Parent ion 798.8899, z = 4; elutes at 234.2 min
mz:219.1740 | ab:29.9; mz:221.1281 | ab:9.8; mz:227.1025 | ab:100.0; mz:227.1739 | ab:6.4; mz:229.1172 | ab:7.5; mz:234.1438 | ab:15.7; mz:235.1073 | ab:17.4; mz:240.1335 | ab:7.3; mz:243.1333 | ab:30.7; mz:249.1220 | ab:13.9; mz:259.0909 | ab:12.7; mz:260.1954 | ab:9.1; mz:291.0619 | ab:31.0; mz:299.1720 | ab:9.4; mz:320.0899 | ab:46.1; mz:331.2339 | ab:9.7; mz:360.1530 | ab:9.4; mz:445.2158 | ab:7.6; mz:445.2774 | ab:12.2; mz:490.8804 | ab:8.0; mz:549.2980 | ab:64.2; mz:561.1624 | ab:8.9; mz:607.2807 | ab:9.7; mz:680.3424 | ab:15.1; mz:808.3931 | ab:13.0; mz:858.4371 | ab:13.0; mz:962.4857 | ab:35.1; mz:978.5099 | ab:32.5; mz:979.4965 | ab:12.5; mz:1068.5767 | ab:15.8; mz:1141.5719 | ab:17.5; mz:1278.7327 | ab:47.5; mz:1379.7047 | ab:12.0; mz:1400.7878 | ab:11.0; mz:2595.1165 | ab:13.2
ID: VDFTEEEINNMKTELEKYGIQMPAFSK as its M+1 isotope
Match probability: 60%
Competing matches: nothing close
Measured neutral mass: 3191.530 Da (M+1 peak)
Peak assignments: y2 (234.1438), int GIQ (299.1720), b4-H2O (445.2158), y5 (549.2980), y6 (680.3424), y7 (808.3931), y9 (978.5099), y10 (1141.5719)

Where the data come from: Sample species: Homo sapiens. Recorded for this sample: material: colon mucosa biopsy; clinical group: rheumatoid arthritis, gastrointestinal healthy; method: label-free LC-MS/MS, Q Exactive Plus, positive DDA. Digestion was done with trypsin. The peptide ions were fragmented by HCD.